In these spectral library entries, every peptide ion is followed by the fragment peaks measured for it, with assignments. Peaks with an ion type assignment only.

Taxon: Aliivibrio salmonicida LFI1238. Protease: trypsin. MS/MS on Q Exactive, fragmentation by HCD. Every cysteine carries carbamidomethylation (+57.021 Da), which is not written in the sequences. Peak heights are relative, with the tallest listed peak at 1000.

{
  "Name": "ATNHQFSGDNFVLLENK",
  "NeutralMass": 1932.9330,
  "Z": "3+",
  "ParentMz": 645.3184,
  "mz": [147.113, 185.165, 199.180, 213.160, 215.139, 227.175, 230.077, 243.134, 243.145, 244.093, 244.129, 252.109, 260.087, 261.155, 266.125, 372.187, 390.197, 396.198, 424.194, 503.282, 528.212, 536.725, 552.253, 610.260, 616.366, 699.320, 715.434, 786.358, 862.503, 958.401, 1055.422, 1072.444, 1219.511],
  "relInt": [214, 156, 218, 172, 111, 197, 79, 131, 85, 72, 201, 93, 87, 716, 73, 442, 258, 82, 124, 525, 76, 144, 274, 167, 1000, 208, 494, 99, 97, 197, 86, 370, 138],
  "assignment": ["y1", "int VL-CO", "int LL-CO", "int VL", "int LE-CO", "int LL", "int DN", "int LE", "y2-H2O", "int EN", "y2-NH3", "int NH", "int SGD", "y2", "int HQ", "y3-H2O", "y3", "a4", "b4", "y4", "b10-NH3^2", "b10^2", "b5", "b11^2", "y5", "b6", "y6", "b7", "y7", "b9", "b10-NH3", "b10", "b11"]
}
P(correct): 0.99

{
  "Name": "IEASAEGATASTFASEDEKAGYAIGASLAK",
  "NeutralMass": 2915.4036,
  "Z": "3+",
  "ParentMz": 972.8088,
  "mz": [201.087, 212.103, 215.139, 218.150, 230.113, 243.134, 258.108, 270.108, 288.119, 314.171, 331.234, 359.156, 383.192, 401.203, 418.266, 444.246, 454.231, 472.244, 489.303, 546.325, 659.409, 730.445, 805.407, 840.926, 893.511, 914.460, 950.531, 964.983, 1008.500, 1021.568, 1044.019, 1094.543, 1130.061, 1149.666, 1158.571, 1214.088, 1223.093, 1258.610, 1278.705, 1302.128, 1337.644, 1393.737, 1522.772, 1609.807, 1680.844, 1827.916, 2016.001],
  "relInt": [152, 175, 593, 132, 75, 1000, 92, 143, 152, 339, 73, 175, 194, 103, 174, 49, 69, 58, 64, 373, 151, 149, 49, 59, 53, 77, 234, 72, 196, 248, 172, 243, 101, 104, 346, 66, 159, 100, 148, 87, 123, 88, 78, 210, 156, 84, 64],
  "assignment": ["int EA", "int ASA-H2O", "a2", "y2", "int ASA", "b2", "int AEG", "int EAS-H2O", "int EAS", "b3", "y3", "int EASA", "b4-H2O", "b4", "y4", "a5", "b5-H2O", "b5", "y5", "y6", "y7", "y8", "y16^2", "y17^2", "y9", "y18^2", "y10", "y19^2", "y20^2", "y11", "y21^2", "y22^2", "y23^2", "y12", "y24^2", "y25-H2O^2", "y25^2", "y26^2", "y13", "y27^2", "y28^2", "y14", "y15", "y16", "y17", "y18", "y20"]
}
P(correct): 0.99